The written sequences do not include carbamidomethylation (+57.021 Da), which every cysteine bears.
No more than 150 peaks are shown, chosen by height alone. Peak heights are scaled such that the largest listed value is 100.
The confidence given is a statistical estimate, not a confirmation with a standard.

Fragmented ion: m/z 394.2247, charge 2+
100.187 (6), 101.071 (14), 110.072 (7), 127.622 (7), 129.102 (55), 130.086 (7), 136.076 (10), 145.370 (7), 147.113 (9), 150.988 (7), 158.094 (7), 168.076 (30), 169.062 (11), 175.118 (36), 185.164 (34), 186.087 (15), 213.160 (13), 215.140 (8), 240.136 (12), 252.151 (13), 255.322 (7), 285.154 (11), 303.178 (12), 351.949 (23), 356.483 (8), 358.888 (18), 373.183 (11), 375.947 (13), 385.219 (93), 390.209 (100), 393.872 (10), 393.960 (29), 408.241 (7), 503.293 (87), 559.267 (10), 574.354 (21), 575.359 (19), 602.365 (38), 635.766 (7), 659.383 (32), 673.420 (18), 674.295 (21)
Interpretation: QGVLSQR, confident, 99%
Modified residues: none
Mass error: +0.1 ppm
Intensity explained: 62%
Backbone bonds with an ion: 6 of 6
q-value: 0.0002
Source protein: MICOS subunit MIC26 (MIC26, P50087)
Observed mass: 786.435 Da
Residues whose order the peaks leave open: none
Ions assigned: 390.209: y3; 385.219: p-H2O²⁺; 503.293: y4; 602.365: y5; 175.118: y1; 185.164: internal VL-CO; 659.383: y6; 168.076: b2-H2O; 186.087: b2; 101.071: a1; 213.160: internal VL; 252.151: y4²⁺; 303.178: y2; 285.154: b3; 373.183: y3-NH3; 169.062: b2-NH3; 158.094: a2

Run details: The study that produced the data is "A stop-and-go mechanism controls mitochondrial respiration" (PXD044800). The sample material stems from Saccharomyces cerevisiae. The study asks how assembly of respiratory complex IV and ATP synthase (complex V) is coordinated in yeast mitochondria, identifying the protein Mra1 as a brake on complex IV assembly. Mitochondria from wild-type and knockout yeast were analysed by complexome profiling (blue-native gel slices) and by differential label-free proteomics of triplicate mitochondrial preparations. Conditions of this sample: material: mitochondria. The digestion used trypsin. Acquisition instrument: Orbitrap Exploris 480.